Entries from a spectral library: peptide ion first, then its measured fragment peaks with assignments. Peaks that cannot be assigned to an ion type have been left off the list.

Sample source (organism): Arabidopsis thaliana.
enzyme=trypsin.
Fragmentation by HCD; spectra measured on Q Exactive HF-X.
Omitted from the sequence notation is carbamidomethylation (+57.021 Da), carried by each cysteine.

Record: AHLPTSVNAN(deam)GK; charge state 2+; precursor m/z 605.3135
110.07 : 14 <imm. H>; 129.10 : 13 <y1-H2O+>;
130.09 : 3 <y1-NH3+>; 147.11 : 5 <y1+>;
181.11 : 10 <a2+>; 199.11 : 2 <PT internal>;
204.13 : 10 <y2+>; 209.10 : 100 <b2+>;
223.16 : 3 <HL-CO internal>; 251.15 : 3 <HL internal>;
268.13 : 2 <PTS-H2O internal>; 286.14 : 2 <PTS internal>;
304.18 : 8 <b3-H2O+>; 319.16 : 7 <y3+>;
322.19 : 42 <b3+>; 372.19 : 2 <y4-H2O+>;
385.21 : 2 <PTSV internal>; 390.20 : 4 <y4+>;
487.21 : 3 <y5-NH3+>; 499.25 : 3 <PTSVN internal>;
504.24 : 9 <y5+>; 603.31 : 2 <y6+>;
690.34 : 4 <y7+>; 791.39 : 3 <y8+>;
870.43 : 5 <y9-H2O+>; 888.44 : 27 <y9+>;
1001.53 : 6 <y10+>
Posterior probability: 99%

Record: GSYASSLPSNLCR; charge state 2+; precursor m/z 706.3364
136.08 : 96 <imm. Y>; 159.08 : 4 <AS internal>;
173.13 : 4 <SL-CO internal>; 175.12 : 16 <y1+>;
201.12 : 3 <SL internal>; 207.11 : 4 <YA-CO internal>;
235.11 : 5 <YA internal>; 290.11 : 25 <b3-H2O+>;
299.14 : 6 <PSN internal>; 304.13 : 5 <SYA-H2O internal>;
308.12 : 14 <b3+>; 322.14 : 3 <SYA internal>;
335.15 : 4 <y2+>; 351.16 : 3 <a4+>;
373.68 : 3 <y6++>; 379.16 : 5 <b4+>;
562.27 : 3 <y4+>; 649.30 : 5 <y5+>;
728.35 : 3 <y6-H2O+>; 729.33 : 7 <y6-NH3+>;
746.36 : 100 <y6+>; 859.44 : 14 <y7+>;
946.48 : 19 <y8+>; 1033.51 : 27 <y9+>;
1104.54 : 11 <y10+>
Posterior probability: 99%